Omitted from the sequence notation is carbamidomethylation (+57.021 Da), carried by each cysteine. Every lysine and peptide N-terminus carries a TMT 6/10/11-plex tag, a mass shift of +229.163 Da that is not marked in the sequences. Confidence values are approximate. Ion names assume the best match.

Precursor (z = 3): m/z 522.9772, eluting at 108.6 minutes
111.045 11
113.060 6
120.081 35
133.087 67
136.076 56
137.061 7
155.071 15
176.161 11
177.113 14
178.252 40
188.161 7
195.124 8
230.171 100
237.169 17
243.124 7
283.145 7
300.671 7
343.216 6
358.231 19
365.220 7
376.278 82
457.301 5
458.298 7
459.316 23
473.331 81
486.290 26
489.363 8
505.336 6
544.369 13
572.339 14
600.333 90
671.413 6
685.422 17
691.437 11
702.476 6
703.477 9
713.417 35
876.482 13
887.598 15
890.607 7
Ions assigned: {"376.278": "y1 +K", "473.331": "y2 +P", "237.169": "y2++", "544.369": "y3 +A", "691.437": "y4 +F", "358.231": "b2 +GA", "486.290": "b3 +Q", "600.333": "b4 +N", "713.417": "b5 +I", "876.482": "b6 +Y", "458.298": "a3", "572.339": "a4", "685.422": "a5", "120.081": "immonium F", "136.076": "immonium Y", "230.171": "whole tag"}
Shortlist: {"GAQNIYFAPK": "99%"}
Formula: C68[13C]8H117N15[15N]2O18
Monoisotopic mass: 1565.8972 Da
Bond coverage: 8 of 9
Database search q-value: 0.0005
Species: Desulfitobacterium hafniense
Residues whose order the peaks leave open: G1-A2

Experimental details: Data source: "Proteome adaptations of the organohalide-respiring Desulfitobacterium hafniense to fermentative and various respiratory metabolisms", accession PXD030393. organism=Desulfitobacterium hafniense DCB-2. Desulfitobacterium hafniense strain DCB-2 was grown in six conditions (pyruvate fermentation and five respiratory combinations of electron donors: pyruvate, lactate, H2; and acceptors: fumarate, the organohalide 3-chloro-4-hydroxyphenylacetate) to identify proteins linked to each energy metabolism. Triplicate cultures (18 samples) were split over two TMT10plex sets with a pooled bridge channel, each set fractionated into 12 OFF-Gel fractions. Experimental condition: strain: DCB-2; material: cells; extract: OFF-Gel peptide fraction; fraction: 12. The peptides result from digestion with trypsin. Fragment spectra were generated by HCD and measured on Orbitrap Fusion Lumos.